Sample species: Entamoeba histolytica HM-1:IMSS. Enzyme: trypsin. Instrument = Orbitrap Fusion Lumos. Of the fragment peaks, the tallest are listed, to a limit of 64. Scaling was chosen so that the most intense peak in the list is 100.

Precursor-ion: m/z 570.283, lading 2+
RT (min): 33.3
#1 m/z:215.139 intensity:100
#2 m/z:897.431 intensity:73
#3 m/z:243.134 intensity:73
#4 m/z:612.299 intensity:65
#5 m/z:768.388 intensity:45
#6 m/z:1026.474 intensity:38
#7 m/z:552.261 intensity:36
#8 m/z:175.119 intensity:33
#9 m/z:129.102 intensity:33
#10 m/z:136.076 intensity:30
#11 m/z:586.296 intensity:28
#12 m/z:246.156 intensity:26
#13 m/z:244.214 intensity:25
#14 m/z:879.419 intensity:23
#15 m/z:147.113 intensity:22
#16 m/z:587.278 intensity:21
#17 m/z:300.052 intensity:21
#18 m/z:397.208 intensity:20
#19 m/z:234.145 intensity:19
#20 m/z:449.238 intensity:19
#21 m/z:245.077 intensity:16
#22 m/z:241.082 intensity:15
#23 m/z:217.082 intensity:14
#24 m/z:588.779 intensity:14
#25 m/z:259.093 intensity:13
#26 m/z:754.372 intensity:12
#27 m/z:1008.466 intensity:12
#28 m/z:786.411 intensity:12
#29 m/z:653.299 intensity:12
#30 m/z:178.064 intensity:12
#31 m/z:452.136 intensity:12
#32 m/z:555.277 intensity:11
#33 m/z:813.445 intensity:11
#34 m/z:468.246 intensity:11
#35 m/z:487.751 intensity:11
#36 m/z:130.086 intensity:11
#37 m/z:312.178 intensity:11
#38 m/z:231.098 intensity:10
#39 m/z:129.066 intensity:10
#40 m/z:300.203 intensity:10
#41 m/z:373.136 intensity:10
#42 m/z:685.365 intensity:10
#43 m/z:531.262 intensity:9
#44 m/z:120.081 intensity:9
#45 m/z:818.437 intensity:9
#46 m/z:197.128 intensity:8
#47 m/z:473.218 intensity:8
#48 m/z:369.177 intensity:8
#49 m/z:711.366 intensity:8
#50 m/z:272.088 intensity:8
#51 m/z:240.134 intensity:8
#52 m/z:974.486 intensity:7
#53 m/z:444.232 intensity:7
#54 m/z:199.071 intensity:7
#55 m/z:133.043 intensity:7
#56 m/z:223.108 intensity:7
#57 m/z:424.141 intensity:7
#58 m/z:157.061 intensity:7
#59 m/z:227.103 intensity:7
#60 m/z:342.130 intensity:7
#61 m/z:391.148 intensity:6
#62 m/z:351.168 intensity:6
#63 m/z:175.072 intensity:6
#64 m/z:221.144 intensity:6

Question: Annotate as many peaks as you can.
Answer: 215.139 a2, 897.431 y9, 243.134 b2, 612.299 y6, 768.388 y8, 1026.474 y10, 129.102 y1-H2O, 136.076 imm. Y, 879.419 y9-H2O, 147.113 y1, 397.208 y3, 234.145 y2, 241.082 EE-H2O internal, 259.093 EE internal, 1008.466 y10-H2O, 555.277 y5, 468.246 y4, 130.086 y1-NH3, 231.098 EE-CO internal, 711.366 y7

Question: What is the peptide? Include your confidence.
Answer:
#1 IEEGVGSAYSK, probability 0.99
Another precursor seems to contribute: SSDTLVDEEEDSSTTVHHHR, charge 4, m/z 571.00; its peaks: 175.072 b2, 175.119 y1, 312.178 y2, 391.148 b4, 449.238 y3, 586.296 y4, 685.365 y5, 786.411 y6, 974.486 y8